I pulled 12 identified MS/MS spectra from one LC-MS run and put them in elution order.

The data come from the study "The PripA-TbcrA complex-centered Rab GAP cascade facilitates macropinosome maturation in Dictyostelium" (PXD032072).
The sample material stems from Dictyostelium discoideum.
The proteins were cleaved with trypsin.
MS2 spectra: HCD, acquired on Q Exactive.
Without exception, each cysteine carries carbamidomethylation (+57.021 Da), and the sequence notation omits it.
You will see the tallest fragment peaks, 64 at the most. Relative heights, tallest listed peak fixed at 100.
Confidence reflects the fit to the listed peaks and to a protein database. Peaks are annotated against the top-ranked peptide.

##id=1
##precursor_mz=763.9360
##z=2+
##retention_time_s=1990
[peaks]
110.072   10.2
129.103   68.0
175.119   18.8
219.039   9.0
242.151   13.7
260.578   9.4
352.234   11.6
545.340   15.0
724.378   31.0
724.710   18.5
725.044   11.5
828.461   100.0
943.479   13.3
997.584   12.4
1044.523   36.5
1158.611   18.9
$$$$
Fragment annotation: [(828.461, "y7"), (1044.523, "y9"), (175.119, "y1"), (545.340, "y4"), (242.151, "int(LQ)"), (943.479, "y8"), (352.234, "b3-18")]
Likeliest peptide: KLQITDPADELKR
Posterior probability: 0.90
Backbone bonds with an ion: 5 of 12; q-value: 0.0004; Taxon: Dictyostelium discoideum

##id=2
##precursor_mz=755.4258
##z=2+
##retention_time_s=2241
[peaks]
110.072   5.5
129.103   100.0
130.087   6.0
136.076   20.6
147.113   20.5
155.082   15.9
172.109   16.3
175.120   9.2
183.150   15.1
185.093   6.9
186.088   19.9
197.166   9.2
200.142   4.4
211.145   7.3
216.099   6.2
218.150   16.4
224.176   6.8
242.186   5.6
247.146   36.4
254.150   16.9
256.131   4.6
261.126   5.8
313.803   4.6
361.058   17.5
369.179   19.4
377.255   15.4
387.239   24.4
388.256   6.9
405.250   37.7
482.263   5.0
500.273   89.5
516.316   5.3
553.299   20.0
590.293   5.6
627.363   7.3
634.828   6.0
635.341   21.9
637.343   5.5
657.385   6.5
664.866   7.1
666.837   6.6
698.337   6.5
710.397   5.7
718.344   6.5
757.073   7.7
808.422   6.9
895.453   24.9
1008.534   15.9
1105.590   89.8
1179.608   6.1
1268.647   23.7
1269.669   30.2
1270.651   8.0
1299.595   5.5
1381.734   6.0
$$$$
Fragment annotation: [(129.103, "y1-18"), (1105.590, "y10"), (405.250, "b3"), (895.453, "y8"), (387.239, "b3-18"), (1268.647, "y11"), (136.076, "Imm-Y"), (147.113, "y1"), (553.299, "y10(2+)"), (186.088, "int(QG)"), (218.150, "y2"), (1008.534, "y9"), (377.255, "a3"), (183.150, "int(PI-28)"), (211.145, "int(PI)"), (388.256, "y4"), (808.422, "y7"), (224.176, "b2-18"), (718.344, "int(PISYEQ)"), (1179.608, "b10"), (634.828, "y11(2+)"), (130.087, "y1-17"), (1381.734, "y12"), (261.126, "int(YP)"), (242.186, "b2"), (516.316, "y5"), (200.142, "y2-18")]
Likeliest peptide: KLYPISYEQGLAK
Posterior probability: 0.99
Backbone bonds with an ion: 11 of 12; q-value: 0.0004; Taxon: Dictyostelium discoideum

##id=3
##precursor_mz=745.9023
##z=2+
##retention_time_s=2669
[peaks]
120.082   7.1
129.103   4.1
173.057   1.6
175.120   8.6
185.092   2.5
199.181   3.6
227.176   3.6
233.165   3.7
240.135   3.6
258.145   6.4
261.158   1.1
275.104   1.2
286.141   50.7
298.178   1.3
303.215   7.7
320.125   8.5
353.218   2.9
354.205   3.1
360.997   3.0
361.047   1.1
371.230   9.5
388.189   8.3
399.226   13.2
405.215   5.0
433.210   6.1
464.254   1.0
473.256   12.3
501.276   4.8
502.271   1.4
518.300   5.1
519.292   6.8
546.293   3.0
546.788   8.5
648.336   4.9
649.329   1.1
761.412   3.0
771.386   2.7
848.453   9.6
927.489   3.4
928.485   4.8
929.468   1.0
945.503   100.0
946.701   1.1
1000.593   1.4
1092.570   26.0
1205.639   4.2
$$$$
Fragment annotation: [(945.503, "y8"), (286.141, "b3"), (1092.570, "y9"), (399.226, "b4"), (473.256, "y8(2+)"), (848.453, "y7"), (371.230, "a4"), (175.120, "y1"), (546.788, "y9(2+)"), (303.215, "y2"), (120.082, "Imm-F"), (519.292, "y4"), (258.145, "a3"), (518.300, "a5"), (648.336, "y5"), (928.485, "y8-17"), (501.276, "y4-18"), (233.165, "int(LF-28)"), (199.181, "int(LL-28)"), (227.176, "int(LL)"), (927.489, "y8-18"), (761.412, "y6"), (546.293, "b5"), (185.092, "int(PS)"), (173.057, "b2"), (298.178, "int(PSI)"), (261.158, "int(LF)"), (464.254, "y8-18(2+)")]
Likeliest peptide: GDLLFPSIESEKR
Posterior probability: 0.99
Backbone bonds with an ion: 10 of 12; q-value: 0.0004; Taxon: Dictyostelium discoideum

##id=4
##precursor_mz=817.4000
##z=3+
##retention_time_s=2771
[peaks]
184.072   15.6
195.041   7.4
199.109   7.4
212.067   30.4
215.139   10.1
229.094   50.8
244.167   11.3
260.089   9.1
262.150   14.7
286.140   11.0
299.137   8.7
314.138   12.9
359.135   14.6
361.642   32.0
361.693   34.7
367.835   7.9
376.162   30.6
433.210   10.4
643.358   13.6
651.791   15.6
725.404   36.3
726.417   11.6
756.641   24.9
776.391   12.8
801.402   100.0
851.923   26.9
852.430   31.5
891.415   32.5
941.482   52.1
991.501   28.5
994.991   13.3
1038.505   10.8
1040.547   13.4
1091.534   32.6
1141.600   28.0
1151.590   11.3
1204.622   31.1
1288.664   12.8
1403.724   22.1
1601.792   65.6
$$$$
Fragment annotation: [(801.402, "y14(2+)"), (1601.792, "y14"), (941.482, "y8"), (229.094, "b2"), (725.404, "y6"), (852.430, "y15(2+) M+1"), (376.162, "b3"), (212.067, "b2-17"), (1141.600, "y10"), (851.923, "y15(2+)"), (359.135, "b3-17"), (1040.547, "y9"), (1288.664, "y11"), (244.167, "y2"), (286.140, "int(GDL)"), (215.139, "int(LT)"), (260.089, "int(SGD)"), (199.109, "int(TP)")]
Likeliest peptide: NNFSGDLTPTDFTVTDNRPNPK
Posterior probability: 0.90
Backbone bonds with an ion: 10 of 21; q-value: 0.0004; Taxon: Dictyostelium discoideum

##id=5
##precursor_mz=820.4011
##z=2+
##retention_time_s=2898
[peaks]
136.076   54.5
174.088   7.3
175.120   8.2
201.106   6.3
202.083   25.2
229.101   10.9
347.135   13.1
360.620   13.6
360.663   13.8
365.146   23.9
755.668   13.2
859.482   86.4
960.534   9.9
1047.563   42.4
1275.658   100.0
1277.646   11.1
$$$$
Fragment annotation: [(1275.658, "y12"), (859.482, "y8"), (136.076, "Imm-Y"), (1047.563, "y10"), (202.083, "b2"), (365.146, "b3"), (347.135, "b3-18"), (229.101, "int(PM)"), (960.534, "y9"), (175.120, "y1"), (174.088, "a2"), (201.106, "int(PM-28)")]
Likeliest peptide: NSYPMSTPAAANFIR
Posterior probability: 0.90
Backbone bonds with an ion: 6 of 14; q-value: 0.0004; Taxon: Dictyostelium discoideum

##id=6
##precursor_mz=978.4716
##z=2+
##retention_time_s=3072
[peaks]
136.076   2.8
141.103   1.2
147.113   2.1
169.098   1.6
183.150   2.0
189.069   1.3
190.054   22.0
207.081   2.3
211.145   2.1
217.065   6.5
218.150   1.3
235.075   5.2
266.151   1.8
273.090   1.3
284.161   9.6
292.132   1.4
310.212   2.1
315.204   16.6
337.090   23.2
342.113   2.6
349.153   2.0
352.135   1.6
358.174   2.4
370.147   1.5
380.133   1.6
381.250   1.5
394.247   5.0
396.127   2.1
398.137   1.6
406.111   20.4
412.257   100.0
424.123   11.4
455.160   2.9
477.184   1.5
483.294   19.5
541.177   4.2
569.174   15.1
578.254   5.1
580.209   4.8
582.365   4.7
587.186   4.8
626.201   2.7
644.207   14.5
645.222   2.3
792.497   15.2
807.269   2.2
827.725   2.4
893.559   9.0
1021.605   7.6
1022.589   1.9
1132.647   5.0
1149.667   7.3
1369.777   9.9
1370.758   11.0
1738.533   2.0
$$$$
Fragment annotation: [(412.257, "y4"), (337.090, "b2"), (190.054, "b1"), (406.111, "b3-18"), (483.294, "y5"), (315.204, "y3"), (792.497, "y8"), (569.174, "b4-18"), (644.207, "b5"), (424.123, "b3"), (1021.605, "y10"), (1149.667, "y11"), (217.065, "int(M[Oxidation]S-18)"), (235.075, "int(M[Oxidation]S)"), (394.247, "y4-18"), (1132.647, "y11-17"), (587.186, "b4"), (580.209, "b5-64"), (582.365, "y6"), (455.160, "int(M[Oxidation]SYG)"), (136.076, "Imm-Y"), (626.201, "b5-18"), (358.174, "int(QQT)"), (207.081, "int(M[Oxidation]S-28)"), (807.269, "b6"), (310.212, "int(PIV)"), (147.113, "y1"), (396.127, "a3"), (211.145, "int(PI)"), (183.150, "int(PI-28)"), (349.153, "int(GYQ)"), (266.151, "int(APP)"), (169.098, "int(AP)"), (398.137, "int(M[Oxidation]SY)"), (381.250, "int(PIVA)"), (292.132, "int(YQ)"), (273.090, "b2-64"), (218.150, "y2"), (141.103, "int(AP-28)")]
Likeliest peptide: [Acetyl]-M[Oxidation]M[Oxidation]SYGYQQTPIVAPPAK
Posterior probability: 0.99
Backbone bonds with an ion: 14 of 16; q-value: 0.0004; Taxon: Dictyostelium discoideum

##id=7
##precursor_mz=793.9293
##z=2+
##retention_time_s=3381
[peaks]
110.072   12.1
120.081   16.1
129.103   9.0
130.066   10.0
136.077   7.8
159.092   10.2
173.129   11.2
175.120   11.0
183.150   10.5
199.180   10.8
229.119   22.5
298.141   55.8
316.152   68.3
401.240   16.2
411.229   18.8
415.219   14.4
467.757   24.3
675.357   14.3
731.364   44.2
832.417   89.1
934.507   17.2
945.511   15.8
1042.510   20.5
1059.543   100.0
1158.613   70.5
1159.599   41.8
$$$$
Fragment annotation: [(1059.543, "y9"), (832.417, "y7"), (1158.613, "y10"), (316.152, "b3"), (298.141, "b3-18"), (731.364, "y6"), (229.119, "b2"), (1042.510, "y9-17"), (411.229, "b4-18"), (945.511, "y8"), (415.219, "int(DSIV)"), (175.120, "y1")]
Likeliest peptide: IDSIVNLTAEELNR
Posterior probability: 0.99
Backbone bonds with an ion: 8 of 13; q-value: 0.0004; Taxon: Dictyostelium discoideum

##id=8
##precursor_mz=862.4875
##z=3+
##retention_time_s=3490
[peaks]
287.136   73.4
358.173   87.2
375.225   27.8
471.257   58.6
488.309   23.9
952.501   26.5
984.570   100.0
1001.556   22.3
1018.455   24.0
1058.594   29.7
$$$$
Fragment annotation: [(984.570, "y10"), (358.173, "b4"), (287.136, "b3"), (471.257, "b5"), (375.225, "y3"), (488.309, "y4"), (1001.556, "y19(2+)")]
Likeliest peptide: TGQAIIVGIYDDKVQPGSAALIVEK
Posterior probability: 0.90
Backbone bonds with an ion: 7 of 24; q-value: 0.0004; Taxon: Dictyostelium discoideum

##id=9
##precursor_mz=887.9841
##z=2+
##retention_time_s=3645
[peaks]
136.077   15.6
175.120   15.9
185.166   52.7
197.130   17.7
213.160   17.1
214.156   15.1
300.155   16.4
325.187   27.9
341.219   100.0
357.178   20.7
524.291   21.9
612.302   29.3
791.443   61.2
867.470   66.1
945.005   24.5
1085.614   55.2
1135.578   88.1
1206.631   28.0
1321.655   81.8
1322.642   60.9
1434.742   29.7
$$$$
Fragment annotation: [(341.219, "b3"), (1135.578, "y10"), (1321.655, "y12"), (185.166, "a2"), (1434.742, "y13"), (612.302, "int(PVQTAD)"), (1206.631, "y11"), (325.187, "int(PVQ)"), (524.291, "y4"), (357.178, "int(QID)"), (197.130, "int(PV)"), (213.160, "b2"), (300.155, "int(IDA)")]
Likeliest peptide: LVQIDAPVQTADMFVK
Posterior probability: 0.90
Backbone bonds with an ion: 6 of 15; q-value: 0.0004; Taxon: Dictyostelium discoideum

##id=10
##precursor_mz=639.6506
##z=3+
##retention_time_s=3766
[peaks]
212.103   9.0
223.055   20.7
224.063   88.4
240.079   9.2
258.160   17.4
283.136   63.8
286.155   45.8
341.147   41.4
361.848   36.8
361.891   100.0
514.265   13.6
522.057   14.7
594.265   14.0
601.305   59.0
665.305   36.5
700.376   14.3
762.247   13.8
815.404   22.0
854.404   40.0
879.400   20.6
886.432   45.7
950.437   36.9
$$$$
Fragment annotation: [(601.305, "y6-64"), (286.155, "b2"), (886.432, "y9-64"), (341.147, "int(PNE)"), (854.404, "b7"), (950.437, "y9"), (665.305, "y6"), (815.404, "y8-64"), (879.400, "y8"), (258.160, "a2"), (700.376, "y7-64"), (594.265, "y5"), (514.265, "b4")]
Likeliest peptide: VWIDPNEIADVAM[Oxidation]ANSR
Posterior probability: 0.90
Backbone bonds with an ion: 7 of 16; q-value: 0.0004; Taxon: Dictyostelium discoideum

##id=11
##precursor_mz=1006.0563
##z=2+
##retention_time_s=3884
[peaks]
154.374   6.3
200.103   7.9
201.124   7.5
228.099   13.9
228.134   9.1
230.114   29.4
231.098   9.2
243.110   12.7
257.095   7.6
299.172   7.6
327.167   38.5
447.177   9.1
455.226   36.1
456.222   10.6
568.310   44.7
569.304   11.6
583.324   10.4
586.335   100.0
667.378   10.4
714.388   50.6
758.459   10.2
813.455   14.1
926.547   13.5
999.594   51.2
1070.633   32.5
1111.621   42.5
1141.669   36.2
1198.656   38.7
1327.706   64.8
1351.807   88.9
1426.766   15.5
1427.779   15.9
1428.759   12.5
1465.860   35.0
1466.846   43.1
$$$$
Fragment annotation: [(1351.807, "y15"), (999.594, "y11"), (1141.669, "y13"), (1465.860, "y16"), (1070.633, "y12"), (758.459, "y8"), (231.098, "b2"), (228.134, "int(GGI)"), (447.177, "b4"), (200.103, "int(AAG)")]
Likeliest peptide: TEDTVNPIAAGALTGGILAAR
Posterior probability: 0.90
Backbone bonds with an ion: 8 of 20; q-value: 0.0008; Taxon: Dictyostelium discoideum

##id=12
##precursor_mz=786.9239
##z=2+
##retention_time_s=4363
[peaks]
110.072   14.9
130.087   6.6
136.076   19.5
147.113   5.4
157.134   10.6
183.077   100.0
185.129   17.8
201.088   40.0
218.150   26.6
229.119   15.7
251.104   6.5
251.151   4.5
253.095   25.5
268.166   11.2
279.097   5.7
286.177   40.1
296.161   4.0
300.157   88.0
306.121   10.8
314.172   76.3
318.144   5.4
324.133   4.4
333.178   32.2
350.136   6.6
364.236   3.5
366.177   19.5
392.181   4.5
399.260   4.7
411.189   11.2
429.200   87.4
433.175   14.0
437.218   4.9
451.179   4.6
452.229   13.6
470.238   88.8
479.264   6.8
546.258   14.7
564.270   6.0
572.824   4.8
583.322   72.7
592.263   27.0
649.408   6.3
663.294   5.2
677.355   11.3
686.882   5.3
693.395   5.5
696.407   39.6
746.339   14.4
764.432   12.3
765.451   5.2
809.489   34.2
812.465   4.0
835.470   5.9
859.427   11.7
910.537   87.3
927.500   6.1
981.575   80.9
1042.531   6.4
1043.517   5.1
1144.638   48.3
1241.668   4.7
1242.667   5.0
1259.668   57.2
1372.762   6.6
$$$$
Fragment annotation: [(183.077, "b2-18"), (470.238, "y4"), (300.157, "int(ALD)"), (429.200, "b4"), (910.537, "y8"), (981.575, "y9"), (314.172, "b3"), (583.322, "y5"), (1259.668, "y11"), (1144.638, "y10"), (286.177, "a3"), (201.088, "b2"), (696.407, "y6"), (809.489, "y7"), (333.178, "y3"), (592.263, "b5"), (218.150, "y2"), (253.095, "int(HD)"), (366.177, "int(LHD)"), (136.076, "Imm-Y"), (185.129, "int(AL)"), (229.119, "int(LD)"), (110.072, "Imm-H"), (746.339, "b7-18"), (452.229, "y4-18"), (859.427, "b8-18"), (411.189, "b4-18"), (157.134, "int(AL-28)"), (479.264, "int(ILHD)"), (1372.762, "y12"), (130.087, "y1-17"), (350.136, "int(DYA)"), (251.104, "int(DY-28)"), (564.270, "a5"), (279.097, "int(DY)"), (147.113, "y1"), (686.882, "y12(2+)"), (663.294, "b6"), (1242.667, "y11-18 M+1"), (437.218, "int(LHDA)"), (572.824, "y10(2+)"), (399.260, "int(ATLI)"), (1241.668, "y11-18"), (251.151, "int(LH)"), (392.181, "int(LDY)"), (324.133, "int(HDA)"), (296.161, "b3-18"), (364.236, "int(ILH)")]
Likeliest peptide: [Acetyl]-SALDYATLILHDAK
Posterior probability: 0.99
Backbone bonds with an ion: 12 of 13; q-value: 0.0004; Taxon: Dictyostelium discoideum